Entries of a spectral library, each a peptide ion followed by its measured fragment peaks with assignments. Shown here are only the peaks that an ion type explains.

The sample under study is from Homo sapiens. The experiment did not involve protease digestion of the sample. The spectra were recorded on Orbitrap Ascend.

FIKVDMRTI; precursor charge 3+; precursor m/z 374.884
```
120.081 = 999 = immonium F
233.165 = 122 = a2
242.187 = 72 = int. IK
343.196 = 30 = int. KVD
389.252 = 68 = b3
488.287 = 47 = y8++
520.292 = 567 = y4
635.318 = 340 = y5
734.387 = 694 = b6
845.456 = 82 = y7-NH3
862.483 = 352 = y7
```
Est. probability: 0.99

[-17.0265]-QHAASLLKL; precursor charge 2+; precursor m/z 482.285
```
110.071 = 47 = immonium H
132.102 = 141 = y1
221.104 = 216 = a2
242.187 = 173 = y2-H2O
243.171 = 50 = y2-NH3
249.098 = 521 = b2
260.197 = 335 = y2
292.141 = 35 = a3
320.135 = 340 = b3
363.176 = 55 = a4
373.281 = 67 = y3
391.173 = 424 = b4
426.770 = 40 = y8++
460.195 = 369 = b5-H2O
478.205 = 302 = b5
563.295 = 104 = a6
573.279 = 662 = b6-H2O
573.399 = 114 = y5
591.289 = 193 = b6
644.435 = 97 = y6
704.371 = 244 = b7
715.475 = 301 = y7
832.463 = 67 = b8
963.560 = 999 = precursor
```
Est. probability: 0.99

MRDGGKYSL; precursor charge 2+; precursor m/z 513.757
```
132.102 = 28 = y1
136.076 = 78 = immonium Y
219.134 = 70 = y2
288.149 = 11 = b2
439.203 = 27 = b8-H2O++
517.218 = 15 = b5
645.314 = 145 = b6
739.364 = 15 = y7
780.383 = 86 = a7
790.365 = 136 = b7-H2O
808.378 = 169 = b7
867.414 = 62 = a8
895.409 = 117 = b8
1026.504 = 999 = precursor
```
Est. probability: 0.99

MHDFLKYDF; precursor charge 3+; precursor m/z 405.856
```
110.071 = 79 = immonium H
120.081 = 999 = immonium F
136.076 = 256 = immonium Y
166.087 = 118 = y1
241.112 = 33 = a2
253.094 = 39 = int. HD
263.104 = 43 = y2-H2O
269.107 = 312 = b2
279.098 = 32 = int. YD
281.113 = 28 = y2
292.166 = 27 = int. KY
366.123 = 22 = b3-H2O
384.134 = 239 = b3
400.162 = 46 = int. HDF
503.207 = 59 = a4
513.244 = 37 = int. HDFL
525.741 = 75 = b8++
531.203 = 169 = b4
554.263 = 32 = y4-H2O
572.273 = 117 = y4
644.288 = 129 = b5
667.341 = 43 = y5-H2O
```
Est. probability: 0.99

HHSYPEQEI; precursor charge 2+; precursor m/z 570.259
```
110.071 = 303 = immonium H
132.102 = 273 = y1
243.134 = 592 = y2-H2O
275.125 = 767 = b2
355.162 = 331 = int. PEQ
362.159 = 137 = b3
371.193 = 183 = y3-H2O
376.163 = 314 = b6++
440.190 = 228 = b7++
495.707 = 164 = b8-H2O++
504.713 = 192 = b8++
507.210 = 481 = b4-H2O
525.220 = 786 = b4
615.299 = 291 = y5
751.319 = 917 = b6
879.375 = 999 = b7
1008.421 = 430 = b8
```
Est. probability: 0.99

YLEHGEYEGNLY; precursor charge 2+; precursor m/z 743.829
```
110.071 = 20 = immonium H
136.076 = 170 = immonium Y
172.071 = 28 = int. GN
182.081 = 73 = y1
249.160 = 58 = a2
265.118 = 13 = int. EY-CO
267.109 = 11 = int. EH
277.154 = 18 = b2
283.103 = 14 = int. EGN-H2O
285.156 = 15 = int. GNL
293.113 = 19 = int. EY
295.165 = 67 = y2
301.114 = 11 = int. EGN
511.216 = 27 = b8++
515.261 = 13 = a4
539.726 = 22 = b9++
543.256 = 41 = b4
587.746 = 12 = b10-H2O++
588.240 = 20 = b10-NH3++
600.277 = 23 = b5
644.783 = 13 = b11-NH3++
701.326 = 15 = a6
711.313 = 15 = b6-H2O
729.320 = 107 = b6
735.318 = 26 = precursor-NH3++
864.387 = 16 = a7
892.385 = 173 = b7
993.432 = 20 = a8
1003.415 = 19 = b8-H2O
1021.427 = 230 = b8
1078.450 = 201 = b9
1164.500 = 53 = a10
1192.490 = 999 = b10
1277.577 = 24 = a11
1287.565 = 17 = b11-H2O
1288.543 = 17 = b11-NH3
1305.573 = 320 = b11
```
Est. probability: 0.99